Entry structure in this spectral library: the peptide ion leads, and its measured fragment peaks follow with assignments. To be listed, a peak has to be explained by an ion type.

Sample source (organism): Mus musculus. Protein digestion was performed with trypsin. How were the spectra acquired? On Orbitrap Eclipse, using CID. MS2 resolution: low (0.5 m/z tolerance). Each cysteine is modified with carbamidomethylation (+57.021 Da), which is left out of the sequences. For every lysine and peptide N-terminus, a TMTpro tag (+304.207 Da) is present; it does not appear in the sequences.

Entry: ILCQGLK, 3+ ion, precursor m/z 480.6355
346.29|0.13 b3 2+
375.27|0.10 y4 2+
410.37|0.12 b4 2+
418.50|0.22 b1
438.98|0.85 b5 2+
451.44|1.00 y1
455.44|0.07 y5 2+
495.50|0.30 b6 2+
531.55|0.14 b2
564.50|0.12 y2
565.51|0.02 y2 iso1
621.59|0.22 y3
691.39|0.11 b3
819.55|0.04 b4
876.56|0.25 b5
877.68|0.06 b5 iso1
Reliability: 0.98

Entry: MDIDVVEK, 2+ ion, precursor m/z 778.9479
436.15|0.26 b1
451.35|0.70 y1
452.32|0.12 y1 iso1
551.32|1.00 b2
552.22|0.13 b2 iso1
580.35|0.65 y2
664.40|0.56 b3
679.42|0.67 y3
680.44|0.10 y3 iso1
760.56|0.12 y4-H2O
761.47|0.18 y4-NH3
769.89|0.38 precursor-H2O 2+
878.42|0.71 b5
879.31|0.10 b5 iso1
893.49|0.52 y5
977.50|0.59 b6
1006.59|0.97 y6
1007.54|0.17 y6 iso1
1106.53|0.82 b7
1121.60|0.47 y7
Reliability: 0.99